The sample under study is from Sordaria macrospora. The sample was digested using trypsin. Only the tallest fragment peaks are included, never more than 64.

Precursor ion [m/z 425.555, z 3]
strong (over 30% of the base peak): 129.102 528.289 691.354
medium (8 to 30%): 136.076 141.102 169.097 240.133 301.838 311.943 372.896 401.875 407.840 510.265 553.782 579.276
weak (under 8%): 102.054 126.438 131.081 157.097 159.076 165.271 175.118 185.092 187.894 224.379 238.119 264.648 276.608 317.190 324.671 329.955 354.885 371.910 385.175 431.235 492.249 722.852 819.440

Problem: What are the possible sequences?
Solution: APSAEKYPNAAR
Match confidence: almost certain
Lower-ranked matches: nothing close

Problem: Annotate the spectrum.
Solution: y5 528.289, y6 691.354, y10^2+ 553.782, a2 141.102, y11^3+ 401.875, Y immonium 136.076, b2 169.097, y9^2+ 510.265, y7 819.440, y4 431.235, y1 175.118, int. SA 159.076, int. PS 185.092, y5^2+ 264.648, b3-18 238.119, E immonium 102.054, int. SA-28 131.081, y3 317.190, int. PS-28 157.097